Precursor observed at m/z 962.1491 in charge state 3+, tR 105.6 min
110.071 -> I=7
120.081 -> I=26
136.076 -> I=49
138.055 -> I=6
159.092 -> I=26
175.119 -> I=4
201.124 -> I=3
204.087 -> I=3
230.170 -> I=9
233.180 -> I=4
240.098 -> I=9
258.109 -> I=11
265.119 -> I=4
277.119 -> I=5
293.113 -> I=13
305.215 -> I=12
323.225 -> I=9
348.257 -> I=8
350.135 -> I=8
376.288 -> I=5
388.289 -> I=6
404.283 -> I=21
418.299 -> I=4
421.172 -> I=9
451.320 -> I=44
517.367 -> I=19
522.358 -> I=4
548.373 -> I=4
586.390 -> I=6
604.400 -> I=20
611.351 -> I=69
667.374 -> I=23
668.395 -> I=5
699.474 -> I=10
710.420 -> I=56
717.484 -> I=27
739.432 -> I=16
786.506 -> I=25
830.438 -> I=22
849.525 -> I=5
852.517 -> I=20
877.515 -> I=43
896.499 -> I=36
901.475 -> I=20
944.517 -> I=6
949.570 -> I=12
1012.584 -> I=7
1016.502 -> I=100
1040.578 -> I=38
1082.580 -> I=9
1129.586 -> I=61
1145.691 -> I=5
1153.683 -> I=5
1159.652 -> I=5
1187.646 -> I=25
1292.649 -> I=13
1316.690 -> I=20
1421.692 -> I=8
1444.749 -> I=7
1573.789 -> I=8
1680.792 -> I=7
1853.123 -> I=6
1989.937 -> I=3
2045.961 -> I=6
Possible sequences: {"[+304.2071]-VISIC[+57.0215]YFEQENDWWVC[+57.0215]K[+304.2071]": "99%"}
Theoretical neutral mass: 2883.4221 Da; Explained intensity: 57%; Bond coverage: 15 of 16; Protein's organism: Rattus norvegicus; Observed mass: 2883.425 Da; Order taken from the database: N11-D12
Peak annotations: 611.35 is y2, 710.42 is y3, 136.08 is immonium Y, 451.32 is y1, 877.52 is b5, 1040.58 is b6, 896.50 is y4, 717.48 is b4, 120.08 is immonium F, 159.09 is immonium W, 1187.65 is b7, 404.28 is b1, 1316.69 is b8, 604.40 is b3, 517.37 is b2, 305.22 is intact tag, 258.11 is internal EQ, 699.47 is b4-H2O, 240.10 is internal EQ-H2O, 1082.58 is y5, 1573.79 is b10, 1012.58 is a6, 1444.75 is b9, 586.39 is b3-H2O, 1159.65 is a7, 849.53 is a5, 277.12 is internal FE, 376.29 is a1, 201.12 is internal IS

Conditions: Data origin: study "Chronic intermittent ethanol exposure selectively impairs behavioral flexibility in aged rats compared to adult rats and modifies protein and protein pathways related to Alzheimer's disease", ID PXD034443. The sample originates from Rattus norvegicus. Sample details: material: hippocampus; time: young adult (8 weeks old at start); tmt mix: ethanol gavage and water gavage rats; fraction: 9. The proteins were cleaved with trypsin. Acquired on Q Exactive HF.